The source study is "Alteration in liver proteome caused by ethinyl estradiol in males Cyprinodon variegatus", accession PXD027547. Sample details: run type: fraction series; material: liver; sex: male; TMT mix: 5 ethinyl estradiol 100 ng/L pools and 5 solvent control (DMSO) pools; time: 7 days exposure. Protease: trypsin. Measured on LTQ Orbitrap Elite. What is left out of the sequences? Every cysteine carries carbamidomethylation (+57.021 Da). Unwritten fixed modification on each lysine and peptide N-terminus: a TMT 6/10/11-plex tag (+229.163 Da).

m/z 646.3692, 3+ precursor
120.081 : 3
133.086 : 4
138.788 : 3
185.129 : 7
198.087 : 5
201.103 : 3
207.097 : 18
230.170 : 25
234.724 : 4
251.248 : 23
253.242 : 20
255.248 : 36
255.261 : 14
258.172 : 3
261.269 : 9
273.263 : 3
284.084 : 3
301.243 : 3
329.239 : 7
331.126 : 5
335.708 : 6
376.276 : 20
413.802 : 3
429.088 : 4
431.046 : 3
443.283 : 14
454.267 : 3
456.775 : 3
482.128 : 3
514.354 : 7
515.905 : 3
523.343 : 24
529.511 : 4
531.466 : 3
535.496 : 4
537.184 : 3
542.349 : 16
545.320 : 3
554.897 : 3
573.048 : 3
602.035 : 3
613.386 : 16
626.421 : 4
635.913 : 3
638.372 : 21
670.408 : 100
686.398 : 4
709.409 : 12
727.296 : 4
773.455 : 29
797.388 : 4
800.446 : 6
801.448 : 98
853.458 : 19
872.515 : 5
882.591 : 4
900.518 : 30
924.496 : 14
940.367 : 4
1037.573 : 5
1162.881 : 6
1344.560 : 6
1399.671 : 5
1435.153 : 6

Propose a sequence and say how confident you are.
VNVAGMVLAGSADFK
Confidence in the match: 0.99

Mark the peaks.
376.276 -> y1, 523.343 -> y2, 638.372 -> y3, 709.409 -> y4, 853.458 -> y6, 924.496 -> y7, 1037.573 -> y8, 329.239 -> b1, 443.283 -> b2, 542.349 -> b3, 613.386 -> b4, 670.408 -> b5, 801.448 -> b6, 900.518 -> b7, 301.243 -> a1, 514.354 -> a3, 773.455 -> a6, 185.129 -> int(LA), 331.126 -> int(GSAD), 120.081 -> imm(F), 230.170 -> intact tag

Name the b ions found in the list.
b1, b2, b3, b4, b5, b6 and b7.